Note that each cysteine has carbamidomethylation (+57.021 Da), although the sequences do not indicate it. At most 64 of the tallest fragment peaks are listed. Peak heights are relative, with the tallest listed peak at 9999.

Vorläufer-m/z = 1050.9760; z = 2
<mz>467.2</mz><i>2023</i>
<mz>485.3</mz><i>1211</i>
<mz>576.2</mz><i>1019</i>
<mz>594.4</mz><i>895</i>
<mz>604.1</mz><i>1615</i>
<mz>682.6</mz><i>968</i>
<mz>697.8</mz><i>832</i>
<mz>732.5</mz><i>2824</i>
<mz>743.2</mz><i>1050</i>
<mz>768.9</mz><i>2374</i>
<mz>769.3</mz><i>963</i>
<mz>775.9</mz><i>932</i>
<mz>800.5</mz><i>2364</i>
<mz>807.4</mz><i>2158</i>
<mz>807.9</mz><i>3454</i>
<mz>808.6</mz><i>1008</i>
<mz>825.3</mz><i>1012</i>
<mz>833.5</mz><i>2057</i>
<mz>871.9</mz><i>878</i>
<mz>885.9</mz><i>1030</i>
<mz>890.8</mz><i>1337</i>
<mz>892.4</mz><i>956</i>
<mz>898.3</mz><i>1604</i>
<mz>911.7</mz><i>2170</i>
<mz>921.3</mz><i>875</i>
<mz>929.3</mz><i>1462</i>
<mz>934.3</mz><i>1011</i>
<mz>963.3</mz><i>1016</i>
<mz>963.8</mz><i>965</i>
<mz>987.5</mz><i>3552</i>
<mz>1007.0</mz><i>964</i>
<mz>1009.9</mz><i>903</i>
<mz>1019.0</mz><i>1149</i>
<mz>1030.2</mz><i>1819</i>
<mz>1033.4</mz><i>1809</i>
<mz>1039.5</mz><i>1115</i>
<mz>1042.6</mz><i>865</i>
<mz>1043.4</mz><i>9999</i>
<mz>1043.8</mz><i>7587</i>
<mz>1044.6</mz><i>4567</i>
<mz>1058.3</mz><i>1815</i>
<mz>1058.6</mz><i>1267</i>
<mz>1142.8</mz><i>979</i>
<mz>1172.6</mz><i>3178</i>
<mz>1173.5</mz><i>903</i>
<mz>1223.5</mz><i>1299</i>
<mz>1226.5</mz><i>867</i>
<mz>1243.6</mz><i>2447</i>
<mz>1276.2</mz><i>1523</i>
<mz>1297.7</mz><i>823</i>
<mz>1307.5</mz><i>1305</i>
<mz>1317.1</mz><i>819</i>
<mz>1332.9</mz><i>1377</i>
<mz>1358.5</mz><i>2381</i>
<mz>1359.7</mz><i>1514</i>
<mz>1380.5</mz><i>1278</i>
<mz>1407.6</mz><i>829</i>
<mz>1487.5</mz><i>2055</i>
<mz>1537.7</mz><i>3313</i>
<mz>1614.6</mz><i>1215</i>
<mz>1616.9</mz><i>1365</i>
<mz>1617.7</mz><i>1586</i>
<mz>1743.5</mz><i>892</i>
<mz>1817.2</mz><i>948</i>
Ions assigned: 604.1 = y5; 833.5 = y7 +TQ; 1043.4 = y9 +PL; 1172.6 = y10 +E; 1243.6 = y11 +A; 1358.5 = y12 +D; 1487.5 = y13 +E; 1616.9 = y14 +E; 485.3 = b6; 743.2 = b8 +EE; 929.3 = b10 +DA; 1058.3 = b11 +E; 1226.5 = y11-17; 467.2 = b6-18; 1173.5 = y10 isotope; 1359.7 = y12 isotope; 1617.7 = y14 isotope
Sequence: AAAAAEEEDAEPLTQAEQEK
Confidence in the match: high, 99%
Other possibilities: none close
Mods: none
Elemental formula: C86H137N23O38
Theoretical neutral mass: 2099.9495 Da
Precursor mass error: -5.7 ppm
Cleavages seen: 8 of 19
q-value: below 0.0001
Protein: Uncharacterized protein (AB1Y20_006181, A0AB34J3F5)
Protein positions: 112-131
Taxon: Prymnesium parvum
Observed mass: 2099.937 Da
Order not shown by the fragments: A1-E6, P12-L13, T14-Q15, A16-K20

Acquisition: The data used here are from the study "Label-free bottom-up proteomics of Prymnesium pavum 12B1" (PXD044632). The sample originates from Prymnesium parvum. Conditions of this sample: strain: 12B1; material: lyophilized cell pellet; extract: tryptic peptides (urea/SDS lysate). The proteins underwent trypsin digestion. Instrument: Orbitrap Fusion, CID. Low-resolution MS/MS; allow 0.5 m/z on fragment masses.